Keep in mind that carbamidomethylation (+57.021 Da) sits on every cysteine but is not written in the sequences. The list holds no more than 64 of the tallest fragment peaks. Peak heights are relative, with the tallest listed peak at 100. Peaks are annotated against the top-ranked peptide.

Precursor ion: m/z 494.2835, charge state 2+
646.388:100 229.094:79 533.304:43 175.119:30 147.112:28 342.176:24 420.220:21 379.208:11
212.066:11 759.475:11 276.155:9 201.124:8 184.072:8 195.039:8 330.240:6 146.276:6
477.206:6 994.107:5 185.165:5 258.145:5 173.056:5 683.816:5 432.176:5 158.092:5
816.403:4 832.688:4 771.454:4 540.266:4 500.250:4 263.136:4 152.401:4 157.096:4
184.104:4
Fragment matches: y6 at 646.39, b2 at 229.09, y5 at 533.30, y1 at 175.12, b3 at 342.18, y4 at 420.22, b2-NH3 at 212.07, y7 at 759.48, y1-NH3 at 158.09
Leading candidate: NNILIASSR
Confidence in the match: 99%
Alternatives: none close
Elemental formula: C41H74N14O14
Precursor mass error: +1.6 ppm
Measured neutral mass: 986.552 Da
Order not shown by the fragments: A6-S8

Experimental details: The sample analysed here came from Caenorhabditis elegans. Sample details: material: whole worm lysate, RNA bait pulldown; time: gravid adult; medium: NGM plates with E. coli HB101. Digestion: trypsin. The mass spectrometer was Q Exactive. Charge deconvolution was applied to those fragments whose charge was readable.